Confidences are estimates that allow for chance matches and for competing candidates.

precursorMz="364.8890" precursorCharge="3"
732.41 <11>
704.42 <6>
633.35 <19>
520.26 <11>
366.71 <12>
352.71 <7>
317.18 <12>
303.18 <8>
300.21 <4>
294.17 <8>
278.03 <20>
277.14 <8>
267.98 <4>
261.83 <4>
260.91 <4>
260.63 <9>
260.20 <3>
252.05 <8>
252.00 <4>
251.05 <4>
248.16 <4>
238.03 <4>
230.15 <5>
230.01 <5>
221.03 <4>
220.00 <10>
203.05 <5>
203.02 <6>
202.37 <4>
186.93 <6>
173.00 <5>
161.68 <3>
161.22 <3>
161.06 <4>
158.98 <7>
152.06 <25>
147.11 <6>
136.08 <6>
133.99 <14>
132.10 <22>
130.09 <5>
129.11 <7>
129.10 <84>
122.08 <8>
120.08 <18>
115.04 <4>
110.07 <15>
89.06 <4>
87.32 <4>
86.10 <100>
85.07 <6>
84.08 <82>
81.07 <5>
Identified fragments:
132.10	y_1 +L
260.20	y_2 +K
294.17	b_2 +HR
520.26	b_4 +PE
260.63	b_4^2
633.35	b_5 +L
317.18	b_5^2
732.41	b_6 +V
366.71	b_6^2
277.14	b_2-17
704.42	a_6
84.08	imm K-17
86.10	imm L/I
110.07	imm H
Rank 1: HRPELVTKL
Certainty: 99%
Modified residues: none; Precursor mass error: +0.0 ppm; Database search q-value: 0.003; Order not fixed by the main ion series: H1-R2, P3-E4

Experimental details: organism=Homo sapiens. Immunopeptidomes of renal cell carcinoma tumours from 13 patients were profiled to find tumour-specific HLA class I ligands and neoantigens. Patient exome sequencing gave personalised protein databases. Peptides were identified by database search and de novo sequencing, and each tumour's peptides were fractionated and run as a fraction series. Sample conditions: material: kidney tumour tissue; clinical group: renal cell carcinoma; extract: HLA class I immunopeptides (W6/32 immunoprecipitation); fraction: 2. No enzymatic digestion preceded the measurement of these peptides. Measured on Q Exactive HF.